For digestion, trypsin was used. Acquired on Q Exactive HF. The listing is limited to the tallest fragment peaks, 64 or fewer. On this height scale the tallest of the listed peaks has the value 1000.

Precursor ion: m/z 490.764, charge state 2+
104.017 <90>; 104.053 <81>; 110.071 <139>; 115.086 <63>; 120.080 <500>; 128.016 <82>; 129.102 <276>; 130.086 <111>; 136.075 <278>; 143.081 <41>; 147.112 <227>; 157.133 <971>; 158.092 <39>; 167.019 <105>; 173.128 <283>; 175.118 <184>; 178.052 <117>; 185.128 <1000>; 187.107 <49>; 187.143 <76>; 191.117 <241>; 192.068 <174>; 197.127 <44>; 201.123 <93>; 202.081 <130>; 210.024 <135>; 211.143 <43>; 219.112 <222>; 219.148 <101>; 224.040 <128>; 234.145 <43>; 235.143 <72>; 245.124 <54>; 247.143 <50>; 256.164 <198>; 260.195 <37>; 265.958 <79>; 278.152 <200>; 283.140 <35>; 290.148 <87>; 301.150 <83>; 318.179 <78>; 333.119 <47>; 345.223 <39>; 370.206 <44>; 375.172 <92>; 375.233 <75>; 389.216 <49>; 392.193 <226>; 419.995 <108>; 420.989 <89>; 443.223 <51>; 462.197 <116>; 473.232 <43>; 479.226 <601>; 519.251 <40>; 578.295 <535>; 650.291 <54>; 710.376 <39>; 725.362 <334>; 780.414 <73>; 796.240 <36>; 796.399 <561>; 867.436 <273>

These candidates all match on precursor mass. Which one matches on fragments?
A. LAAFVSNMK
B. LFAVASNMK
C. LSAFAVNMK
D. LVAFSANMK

A. Per candidate, the matched b and y ions number 10 for A, 5 for B, 6 for C and 4 for D.

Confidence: 0.99
Peak annotations:
m/z 147.112: y1
m/z 278.152: y2
m/z 392.193: y3
m/z 479.226: y4
m/z 578.295: y5
m/z 725.362: y6
m/z 796.399: y7
m/z 867.436: y8
m/z 185.128: b2
m/z 256.164: b3
m/z 129.102: y1-H2O
m/z 130.086: y1-NH3
m/z 375.172: y3-NH3
m/z 462.197: y4-NH3
m/z 157.133: a2
m/z 115.086: internal-AA-CO
m/z 143.081: internal-AA
m/z 187.107: internal-VS
m/z 191.117: internal-AF-CO
m/z 202.081: internal-SN
m/z 219.112: internal-AF
m/z 219.148: internal-FV-CO
m/z 247.143: internal-FV
m/z 283.140: internal-VSN-H2O
m/z 290.148: internal-AAF
m/z 301.150: internal-VSN
m/z 318.179: internal-AFV
m/z 333.119: internal-SNM
m/z 389.216: internal-AAFV
m/z 104.053: imm. M
m/z 120.080: imm. F